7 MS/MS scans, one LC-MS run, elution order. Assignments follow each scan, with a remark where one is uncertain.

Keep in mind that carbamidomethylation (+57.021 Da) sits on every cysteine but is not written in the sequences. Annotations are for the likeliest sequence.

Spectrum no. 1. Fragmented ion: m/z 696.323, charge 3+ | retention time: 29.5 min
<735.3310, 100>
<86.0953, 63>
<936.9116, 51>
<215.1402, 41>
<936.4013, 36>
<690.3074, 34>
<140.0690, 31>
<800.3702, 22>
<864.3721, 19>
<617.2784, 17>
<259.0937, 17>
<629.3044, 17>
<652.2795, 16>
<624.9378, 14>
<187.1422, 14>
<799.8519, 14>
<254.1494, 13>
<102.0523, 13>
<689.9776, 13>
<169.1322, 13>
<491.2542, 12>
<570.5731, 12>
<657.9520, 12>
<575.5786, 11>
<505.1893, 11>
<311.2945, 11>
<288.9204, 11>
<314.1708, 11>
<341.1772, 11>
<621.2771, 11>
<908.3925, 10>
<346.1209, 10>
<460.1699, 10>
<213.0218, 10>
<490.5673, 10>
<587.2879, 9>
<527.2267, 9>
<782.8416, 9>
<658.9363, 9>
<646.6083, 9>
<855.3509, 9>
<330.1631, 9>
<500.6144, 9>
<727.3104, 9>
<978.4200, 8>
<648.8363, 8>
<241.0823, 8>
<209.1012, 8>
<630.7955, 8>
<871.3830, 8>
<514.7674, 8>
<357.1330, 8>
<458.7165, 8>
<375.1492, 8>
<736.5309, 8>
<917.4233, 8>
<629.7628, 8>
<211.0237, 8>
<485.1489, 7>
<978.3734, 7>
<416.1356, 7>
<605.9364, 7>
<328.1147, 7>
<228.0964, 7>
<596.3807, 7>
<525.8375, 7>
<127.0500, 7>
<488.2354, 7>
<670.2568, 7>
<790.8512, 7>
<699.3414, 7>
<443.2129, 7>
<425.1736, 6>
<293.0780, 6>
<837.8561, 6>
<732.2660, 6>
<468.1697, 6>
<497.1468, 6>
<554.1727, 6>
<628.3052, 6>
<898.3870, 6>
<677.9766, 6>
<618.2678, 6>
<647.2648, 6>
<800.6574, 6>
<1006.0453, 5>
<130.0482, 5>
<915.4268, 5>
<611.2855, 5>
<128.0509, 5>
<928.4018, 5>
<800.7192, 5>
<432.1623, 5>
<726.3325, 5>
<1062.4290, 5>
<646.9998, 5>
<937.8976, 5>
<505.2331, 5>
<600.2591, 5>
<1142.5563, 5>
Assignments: 491.25 (y4), 628.31 (y5), 699.34 (y6), 915.43 (y8), 514.77 (y9^2), 1142.56 (y10), 629.30 (y11^2), 735.33 (y13^2), 799.85 (y14^2), 864.37 (y15^2), 936.40 (y17^2), 215.14 (b2), 488.24 (b5), 617.28 (b6), 611.29 (y5-17), 898.39 (y8-17), 726.33 (y13-18^2), 790.85 (y14-18^2), 978.42 (y18-17^2), 254.15 (b3-18), 341.18 (b4-18), 187.14 (a2), 689.98 (precursor-18^3), 690.31 (precursor-17^3), 209.10 (internal AH), 241.08 (internal EE-18), 259.09 (internal EE), 328.11 (internal PDD), 330.16 (internal LDT), 346.12 (internal SEE), 375.15 (internal TGSE), 425.17 (internal DTAH), 86.10 (L/I immonium)
Top hit: LTGSEEPDDNLDTAHTTNR via the M+1 peak
Assignment confidence: 0.90
Not ruled out: none found
Molecular formula: C83H132N26O37 | Matched intensity: 47% | Cleavages seen: 11 of 18 | Neutral mass: 2085.947 Da (M+1 peak)

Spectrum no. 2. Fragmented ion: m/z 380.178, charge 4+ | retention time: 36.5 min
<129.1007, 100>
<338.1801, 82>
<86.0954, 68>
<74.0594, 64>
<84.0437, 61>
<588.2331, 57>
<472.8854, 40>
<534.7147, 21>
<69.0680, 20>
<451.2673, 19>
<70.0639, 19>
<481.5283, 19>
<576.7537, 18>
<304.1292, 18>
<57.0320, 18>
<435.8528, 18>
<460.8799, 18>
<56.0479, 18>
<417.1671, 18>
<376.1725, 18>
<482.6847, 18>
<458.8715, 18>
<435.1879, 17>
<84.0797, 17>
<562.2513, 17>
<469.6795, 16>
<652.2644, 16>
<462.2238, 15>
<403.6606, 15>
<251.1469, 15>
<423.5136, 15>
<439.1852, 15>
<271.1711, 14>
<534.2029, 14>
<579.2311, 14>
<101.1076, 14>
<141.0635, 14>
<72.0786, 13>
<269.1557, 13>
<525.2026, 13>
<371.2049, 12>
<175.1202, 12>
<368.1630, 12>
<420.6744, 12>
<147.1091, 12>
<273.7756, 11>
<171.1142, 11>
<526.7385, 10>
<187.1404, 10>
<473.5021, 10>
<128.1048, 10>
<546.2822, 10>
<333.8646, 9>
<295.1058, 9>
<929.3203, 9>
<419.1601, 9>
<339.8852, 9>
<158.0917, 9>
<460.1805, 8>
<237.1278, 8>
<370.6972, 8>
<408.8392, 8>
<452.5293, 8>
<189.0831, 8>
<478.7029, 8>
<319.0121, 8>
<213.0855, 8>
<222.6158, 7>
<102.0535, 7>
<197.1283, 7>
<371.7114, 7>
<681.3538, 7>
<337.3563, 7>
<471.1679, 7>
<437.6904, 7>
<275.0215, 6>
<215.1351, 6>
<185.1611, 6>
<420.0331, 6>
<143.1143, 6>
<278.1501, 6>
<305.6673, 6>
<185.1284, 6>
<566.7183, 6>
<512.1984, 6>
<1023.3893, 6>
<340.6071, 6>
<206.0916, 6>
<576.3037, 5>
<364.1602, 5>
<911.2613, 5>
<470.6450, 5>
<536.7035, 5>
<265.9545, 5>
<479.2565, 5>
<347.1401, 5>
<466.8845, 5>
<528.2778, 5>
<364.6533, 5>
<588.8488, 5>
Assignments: 175.12 (y1), 338.18 (y2), 451.27 (y3), 681.35 (y5), 588.23 (y9^2), 435.19 (y10^3), 472.89 (y11^3), 215.14 (b2), 158.09 (y1-17), 579.23 (y9-18^2), 197.13 (b2-18), 525.20 (b9-18^2), 74.06 (a1), 187.14 (a2), 70.06 (P immonium), 84.04 (E-18 immonium), 84.08 (K-17 immonium), 86.10 (L/I immonium), 101.11 (K immonium), 102.05 (E immonium)
Top hit: TLKPDEDTEIYR plus a potassium ion in place of a proton (+37.956 Da), site not determined
Assignment confidence: 0.90
Not ruled out: none found
Neutral mass: 1516.683 Da

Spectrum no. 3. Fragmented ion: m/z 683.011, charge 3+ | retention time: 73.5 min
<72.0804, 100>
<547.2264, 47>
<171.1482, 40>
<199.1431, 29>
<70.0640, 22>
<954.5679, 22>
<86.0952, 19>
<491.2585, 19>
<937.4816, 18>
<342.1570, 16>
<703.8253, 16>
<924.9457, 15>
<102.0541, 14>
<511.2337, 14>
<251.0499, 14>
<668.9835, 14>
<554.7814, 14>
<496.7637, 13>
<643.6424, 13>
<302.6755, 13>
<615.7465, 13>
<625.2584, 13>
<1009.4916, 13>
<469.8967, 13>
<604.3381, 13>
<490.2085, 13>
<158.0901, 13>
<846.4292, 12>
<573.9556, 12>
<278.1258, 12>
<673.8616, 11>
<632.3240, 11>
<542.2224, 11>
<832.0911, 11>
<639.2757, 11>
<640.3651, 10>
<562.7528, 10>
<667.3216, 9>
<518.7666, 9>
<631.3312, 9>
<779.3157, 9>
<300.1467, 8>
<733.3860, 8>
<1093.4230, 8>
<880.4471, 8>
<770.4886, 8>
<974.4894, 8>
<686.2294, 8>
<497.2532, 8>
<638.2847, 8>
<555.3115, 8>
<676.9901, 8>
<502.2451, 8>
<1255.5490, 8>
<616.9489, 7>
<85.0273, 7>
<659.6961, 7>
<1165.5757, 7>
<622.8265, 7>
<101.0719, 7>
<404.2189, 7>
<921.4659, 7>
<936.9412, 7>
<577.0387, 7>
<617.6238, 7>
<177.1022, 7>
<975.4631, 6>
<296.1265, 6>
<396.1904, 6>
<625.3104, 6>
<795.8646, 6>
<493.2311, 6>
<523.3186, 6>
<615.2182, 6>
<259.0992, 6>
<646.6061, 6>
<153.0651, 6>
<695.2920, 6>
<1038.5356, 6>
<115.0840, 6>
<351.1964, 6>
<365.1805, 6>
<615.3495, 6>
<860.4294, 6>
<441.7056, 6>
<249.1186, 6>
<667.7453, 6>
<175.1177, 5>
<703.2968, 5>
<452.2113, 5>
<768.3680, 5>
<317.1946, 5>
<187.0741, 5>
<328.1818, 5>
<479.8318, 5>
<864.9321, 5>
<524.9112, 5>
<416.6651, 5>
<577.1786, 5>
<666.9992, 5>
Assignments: 175.12 (y1), 317.19 (y3), 404.22 (y4), 491.26 (y5), 604.34 (y6), 302.68 (y6^2), 733.39 (y7), 880.45 (y8), 937.48 (y9), 518.77 (y10^2), 631.33 (y12^2), 199.14 (b2), 555.31 (b6), 158.09 (y1-17), 622.83 (y12-17^2), 171.15 (a2), 676.99 (precursor-17^3), 70.06 (P immonium), 72.08 (V immonium), 86.10 (L/I immonium), 101.07 (Q immonium), 102.05 (E immonium)
Top hit: VVGIGEN[Deamidated]DPQVGFELSSAAR via the M+1 peak
Assignment confidence: 0.60
Not ruled out: VVGIGENDPQVGFELSSAAR via the M+2 peak, probability 0.25; VVGIGENDPQ[Deamidated]VGFELSSAAR via the M+1 peak, probability 0.05
Neutral mass: 2046.011 Da (M+1 peak)

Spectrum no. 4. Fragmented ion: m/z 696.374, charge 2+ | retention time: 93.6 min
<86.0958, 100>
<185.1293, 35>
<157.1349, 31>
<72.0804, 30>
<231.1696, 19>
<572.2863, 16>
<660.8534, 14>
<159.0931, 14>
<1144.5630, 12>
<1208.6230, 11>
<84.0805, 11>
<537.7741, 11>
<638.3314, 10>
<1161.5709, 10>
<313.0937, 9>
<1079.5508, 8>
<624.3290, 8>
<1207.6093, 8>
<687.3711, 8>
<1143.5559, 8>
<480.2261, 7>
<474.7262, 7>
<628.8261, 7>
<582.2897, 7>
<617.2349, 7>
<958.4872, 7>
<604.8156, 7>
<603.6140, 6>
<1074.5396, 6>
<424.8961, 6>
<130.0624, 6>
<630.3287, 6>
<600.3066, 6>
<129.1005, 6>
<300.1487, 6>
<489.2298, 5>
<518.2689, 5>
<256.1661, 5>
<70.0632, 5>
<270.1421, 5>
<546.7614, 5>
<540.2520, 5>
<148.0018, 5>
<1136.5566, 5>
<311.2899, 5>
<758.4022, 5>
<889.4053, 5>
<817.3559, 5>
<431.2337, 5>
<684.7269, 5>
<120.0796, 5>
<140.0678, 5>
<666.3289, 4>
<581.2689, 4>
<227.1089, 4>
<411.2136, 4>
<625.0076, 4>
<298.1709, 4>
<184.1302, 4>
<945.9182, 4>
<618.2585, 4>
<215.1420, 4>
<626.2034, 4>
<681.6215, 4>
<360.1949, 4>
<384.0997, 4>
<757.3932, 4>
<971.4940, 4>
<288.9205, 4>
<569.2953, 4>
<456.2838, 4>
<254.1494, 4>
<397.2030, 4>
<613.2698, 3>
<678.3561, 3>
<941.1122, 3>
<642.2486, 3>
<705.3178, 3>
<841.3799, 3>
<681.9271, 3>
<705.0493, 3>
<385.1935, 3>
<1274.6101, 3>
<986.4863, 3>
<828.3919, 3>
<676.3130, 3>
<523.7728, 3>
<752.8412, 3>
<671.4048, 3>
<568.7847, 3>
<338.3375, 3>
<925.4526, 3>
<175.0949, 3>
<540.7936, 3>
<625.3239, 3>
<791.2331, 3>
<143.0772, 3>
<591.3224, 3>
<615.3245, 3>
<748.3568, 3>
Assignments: 231.17 (y2), 1079.55 (y10), 1207.61 (y12), 185.13 (b2), 256.17 (b3), 1074.54 (b11), 1161.57 (b12), 1143.56 (b12-18), 157.13 (a2), 687.37 (precursor-18^2), 70.06 (P immonium), 72.08 (V immonium), 86.10 (L/I immonium), 1208.62 (y12 isotope)
Top hit: ALAGPEITLDASLV with a sodium ion in place of a proton (+21.982 Da) (unlocalised)
Assignment confidence: 0.40
Not ruled out: none found
Neutral mass: 1390.733 Da

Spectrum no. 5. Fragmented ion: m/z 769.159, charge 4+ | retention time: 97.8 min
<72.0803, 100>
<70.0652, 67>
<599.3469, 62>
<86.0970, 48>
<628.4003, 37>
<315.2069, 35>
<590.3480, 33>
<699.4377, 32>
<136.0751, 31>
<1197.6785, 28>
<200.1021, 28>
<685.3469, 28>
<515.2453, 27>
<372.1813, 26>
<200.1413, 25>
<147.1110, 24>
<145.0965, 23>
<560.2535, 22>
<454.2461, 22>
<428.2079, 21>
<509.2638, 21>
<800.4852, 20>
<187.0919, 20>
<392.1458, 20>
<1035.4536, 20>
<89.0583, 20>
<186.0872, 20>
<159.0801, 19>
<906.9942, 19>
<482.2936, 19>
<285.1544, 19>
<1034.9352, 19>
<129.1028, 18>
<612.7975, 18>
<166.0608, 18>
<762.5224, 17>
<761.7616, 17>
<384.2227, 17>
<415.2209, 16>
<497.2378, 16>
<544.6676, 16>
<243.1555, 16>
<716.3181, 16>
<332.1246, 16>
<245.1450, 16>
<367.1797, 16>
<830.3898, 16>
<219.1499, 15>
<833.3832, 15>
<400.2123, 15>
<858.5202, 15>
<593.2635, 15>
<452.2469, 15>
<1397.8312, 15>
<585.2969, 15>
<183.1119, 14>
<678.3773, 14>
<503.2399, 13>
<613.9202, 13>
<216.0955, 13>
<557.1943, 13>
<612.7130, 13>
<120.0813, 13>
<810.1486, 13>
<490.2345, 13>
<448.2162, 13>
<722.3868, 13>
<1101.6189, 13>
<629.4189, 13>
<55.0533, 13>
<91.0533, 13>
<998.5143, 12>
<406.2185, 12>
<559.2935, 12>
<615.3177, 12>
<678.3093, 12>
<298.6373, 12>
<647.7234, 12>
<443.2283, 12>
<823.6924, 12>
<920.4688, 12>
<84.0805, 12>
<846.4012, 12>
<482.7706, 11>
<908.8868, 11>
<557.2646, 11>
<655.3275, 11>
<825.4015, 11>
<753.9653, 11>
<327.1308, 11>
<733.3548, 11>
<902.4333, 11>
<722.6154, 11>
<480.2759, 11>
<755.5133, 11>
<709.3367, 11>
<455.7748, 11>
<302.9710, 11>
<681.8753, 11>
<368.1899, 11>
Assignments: 147.11 (y1), 628.40 (y6), 699.44 (y7), 800.49 (y8), 1197.68 (y12), 599.35 (y12^2), 428.21 (b4), 515.25 (b5), 685.35 (b7), 129.10 (y1-18), 455.77 (y9-18^2), 590.35 (y12-18^2), 906.99 (y18-18^2), 497.24 (b5-18), 825.40 (b9-18), 285.15 (internal VNA), 384.22 (internal VNAV), 448.22 (internal NAVY), 482.29 (internal PSLIA), 70.07 (P immonium), 72.08 (V immonium), 84.08 (K-17 immonium), 86.10 (L/I immonium), 136.08 (Y immonium)
Top hit: ADIQSAVSAATN[Deamidated]LSVNAVYPTAQTAPSLIAK
Assignment confidence: 0.35
Not ruled out: ADIQSAVSAATNLSVN[Deamidated]AVYPTAQTAPSLIAK, probability 0.35; ADIQSAVSAATNLSVNAVYPTAQTAPSLIAK via the M+1 peak, probability 0.15
Neutral mass: 3072.607 Da

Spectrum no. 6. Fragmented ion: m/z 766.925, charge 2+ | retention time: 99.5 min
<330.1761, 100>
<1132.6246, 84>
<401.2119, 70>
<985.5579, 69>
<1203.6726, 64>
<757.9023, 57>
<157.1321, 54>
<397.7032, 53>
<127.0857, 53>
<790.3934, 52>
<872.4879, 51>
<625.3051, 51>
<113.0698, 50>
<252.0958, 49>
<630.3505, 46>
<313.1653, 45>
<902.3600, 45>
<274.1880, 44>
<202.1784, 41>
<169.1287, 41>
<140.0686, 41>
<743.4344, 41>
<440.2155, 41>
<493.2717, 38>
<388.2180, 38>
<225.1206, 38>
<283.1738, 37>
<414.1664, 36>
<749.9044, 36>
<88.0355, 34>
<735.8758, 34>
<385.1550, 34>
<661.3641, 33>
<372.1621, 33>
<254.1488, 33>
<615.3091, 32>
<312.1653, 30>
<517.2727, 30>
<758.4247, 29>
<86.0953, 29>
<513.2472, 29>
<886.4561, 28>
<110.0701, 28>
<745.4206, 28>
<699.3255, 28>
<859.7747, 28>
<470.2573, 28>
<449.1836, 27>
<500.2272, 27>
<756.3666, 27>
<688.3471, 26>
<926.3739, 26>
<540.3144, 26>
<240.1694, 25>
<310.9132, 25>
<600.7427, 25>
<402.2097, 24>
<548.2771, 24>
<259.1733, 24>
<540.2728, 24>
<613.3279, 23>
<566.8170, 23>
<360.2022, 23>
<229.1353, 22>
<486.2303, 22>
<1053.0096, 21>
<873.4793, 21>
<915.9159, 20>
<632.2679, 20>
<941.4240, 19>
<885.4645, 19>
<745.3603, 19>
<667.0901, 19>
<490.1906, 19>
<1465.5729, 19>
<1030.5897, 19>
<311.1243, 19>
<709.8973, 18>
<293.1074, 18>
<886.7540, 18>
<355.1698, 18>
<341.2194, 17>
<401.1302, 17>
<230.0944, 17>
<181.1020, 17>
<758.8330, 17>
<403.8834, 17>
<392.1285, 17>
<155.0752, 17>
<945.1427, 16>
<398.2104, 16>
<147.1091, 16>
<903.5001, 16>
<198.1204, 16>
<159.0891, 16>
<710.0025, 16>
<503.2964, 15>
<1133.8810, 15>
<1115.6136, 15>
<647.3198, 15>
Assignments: 274.19 (y2), 517.27 (y4), 630.35 (y5), 743.43 (y6), 872.49 (y7), 985.56 (y8), 1132.62 (y9), 566.82 (y9^2), 1203.67 (y10), 709.90 (y12^2), 330.18 (b3), 401.21 (b4), 548.28 (b5), 661.36 (b6), 790.39 (b7), 903.50 (b8), 613.33 (y5-17), 1115.61 (y9-17), 312.17 (b3-18), 885.46 (b8-18), 886.46 (b8-17), 757.90 (precursor-18^2), 758.42 (precursor-17^2), 470.26 (internal LLEN), 86.10 (L/I immonium)
Top hit: [Carbamyl]-ASKAFLELLENVR
Assignment confidence: 0.75
Not ruled out: ASK[Carbamyl]AFLELLENVR, probability 0.10
Neutral mass: 1531.835 Da

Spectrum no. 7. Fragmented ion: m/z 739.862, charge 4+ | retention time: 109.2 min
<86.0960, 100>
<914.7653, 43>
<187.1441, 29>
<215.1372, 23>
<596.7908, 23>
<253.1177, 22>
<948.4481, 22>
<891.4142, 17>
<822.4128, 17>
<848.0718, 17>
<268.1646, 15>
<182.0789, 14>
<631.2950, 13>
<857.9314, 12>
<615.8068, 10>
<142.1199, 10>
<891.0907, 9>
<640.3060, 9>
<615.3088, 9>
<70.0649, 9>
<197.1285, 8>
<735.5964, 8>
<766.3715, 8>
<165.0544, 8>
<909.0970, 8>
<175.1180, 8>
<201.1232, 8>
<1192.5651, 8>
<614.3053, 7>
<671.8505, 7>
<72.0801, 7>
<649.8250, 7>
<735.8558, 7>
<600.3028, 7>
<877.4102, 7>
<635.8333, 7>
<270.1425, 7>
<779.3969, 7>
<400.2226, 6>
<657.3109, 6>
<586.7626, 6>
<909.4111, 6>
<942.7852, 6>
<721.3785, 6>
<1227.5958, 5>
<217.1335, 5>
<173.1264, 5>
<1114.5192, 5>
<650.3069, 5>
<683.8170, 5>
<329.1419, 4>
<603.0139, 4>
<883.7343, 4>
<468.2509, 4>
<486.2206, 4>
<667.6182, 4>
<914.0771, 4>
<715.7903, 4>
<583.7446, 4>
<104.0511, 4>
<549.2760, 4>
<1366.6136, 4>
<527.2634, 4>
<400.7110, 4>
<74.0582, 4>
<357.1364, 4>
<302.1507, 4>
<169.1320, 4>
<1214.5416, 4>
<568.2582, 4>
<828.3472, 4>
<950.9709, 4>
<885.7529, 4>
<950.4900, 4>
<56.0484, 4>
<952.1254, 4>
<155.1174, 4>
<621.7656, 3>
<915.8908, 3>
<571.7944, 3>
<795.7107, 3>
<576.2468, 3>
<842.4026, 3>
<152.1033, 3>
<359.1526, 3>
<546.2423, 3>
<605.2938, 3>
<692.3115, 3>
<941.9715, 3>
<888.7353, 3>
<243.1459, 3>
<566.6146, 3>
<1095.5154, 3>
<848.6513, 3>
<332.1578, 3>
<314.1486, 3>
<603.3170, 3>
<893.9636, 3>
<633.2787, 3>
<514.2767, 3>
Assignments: 175.12 (y1), 400.22 (y6^2), 514.28 (y8^2), 571.79 (y9^2), 615.31 (y10^2), 671.85 (y11^2), 721.38 (y12^2), 822.41 (y14^2), 857.93 (y15^2), 950.49 (y17^2), 766.37 (y20^3), 1192.57 (y21^2), 848.07 (y23^3), 891.09 (y24^3), 914.77 (y25^3), 948.45 (y26^3), 215.14 (b2), 941.97 (y17-17^2), 197.13 (b2-18), 268.16 (b3-18), 187.14 (a2), 735.60 (precursor-17^4), 173.13 (internal LS-28), 201.12 (internal LS), 359.15 (internal TAEG), 70.06 (P immonium), 72.08 (V immonium), 86.10 (L/I immonium), 615.81 (y10^2 isotope)
Top hit: ITAEGTSFLDNAASDVLSDLDRPELER and a sodium ion in place of a proton (+21.982 Da), position not fixed by the fragments
Assignment confidence: 0.90
Not ruled out: none found
Neutral mass: 2955.419 Da

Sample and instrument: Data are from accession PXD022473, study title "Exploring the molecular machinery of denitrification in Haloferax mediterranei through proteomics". Species sampled: Haloferax mediterranei ATCC 33500. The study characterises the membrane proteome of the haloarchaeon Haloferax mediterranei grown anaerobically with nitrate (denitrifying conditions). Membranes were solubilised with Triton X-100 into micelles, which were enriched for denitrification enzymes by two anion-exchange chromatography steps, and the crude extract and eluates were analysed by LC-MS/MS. Cleaved with trypsin. Fragmentation mode: CID.